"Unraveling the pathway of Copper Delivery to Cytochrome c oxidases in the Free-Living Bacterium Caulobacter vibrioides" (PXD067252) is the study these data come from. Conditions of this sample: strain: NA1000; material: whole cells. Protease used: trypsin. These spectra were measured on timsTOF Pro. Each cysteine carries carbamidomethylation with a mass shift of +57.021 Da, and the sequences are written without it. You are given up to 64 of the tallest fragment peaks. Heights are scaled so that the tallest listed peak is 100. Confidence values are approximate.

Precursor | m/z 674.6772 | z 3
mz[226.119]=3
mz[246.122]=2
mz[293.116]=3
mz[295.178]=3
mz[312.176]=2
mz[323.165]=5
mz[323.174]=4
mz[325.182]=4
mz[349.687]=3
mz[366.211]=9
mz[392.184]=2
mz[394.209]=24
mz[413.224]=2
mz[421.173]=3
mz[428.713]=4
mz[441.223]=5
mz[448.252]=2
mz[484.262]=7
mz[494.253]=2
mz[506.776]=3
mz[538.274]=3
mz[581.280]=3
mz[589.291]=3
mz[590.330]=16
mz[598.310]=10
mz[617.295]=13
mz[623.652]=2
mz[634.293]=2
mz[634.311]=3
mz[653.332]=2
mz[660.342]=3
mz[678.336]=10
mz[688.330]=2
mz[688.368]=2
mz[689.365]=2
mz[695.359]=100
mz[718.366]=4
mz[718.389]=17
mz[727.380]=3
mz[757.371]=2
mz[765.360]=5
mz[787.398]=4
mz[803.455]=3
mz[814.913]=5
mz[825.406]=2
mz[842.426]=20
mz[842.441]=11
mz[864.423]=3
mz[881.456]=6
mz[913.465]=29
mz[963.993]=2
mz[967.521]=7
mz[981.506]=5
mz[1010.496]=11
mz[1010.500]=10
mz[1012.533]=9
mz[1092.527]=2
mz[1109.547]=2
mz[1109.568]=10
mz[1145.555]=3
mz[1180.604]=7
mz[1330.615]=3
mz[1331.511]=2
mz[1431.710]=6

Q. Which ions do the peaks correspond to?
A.
226.119,internal GPA
293.116,internal YE
295.178,a4
312.176,y2
323.174,b4
366.211,a5
392.184,internal YEV
394.209,b5
413.224,y3
421.173,internal QYE
484.262,y4
506.776,y9(2+)
581.280,y5-17
590.330,b7
598.310,y5
617.295,internal PVQYE
678.336,y6-17
695.359,y6
718.389,b8
814.913,y14(2+)
825.406,y7-17
842.426,y7
864.423,b9-17
881.456,b9
913.465,y8
1010.496,b10
1012.533,y9
1092.527,b11-17
1109.568,b11
1180.604,b12

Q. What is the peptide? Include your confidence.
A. PGPAAPVQYEVAFPNATHR (0.99)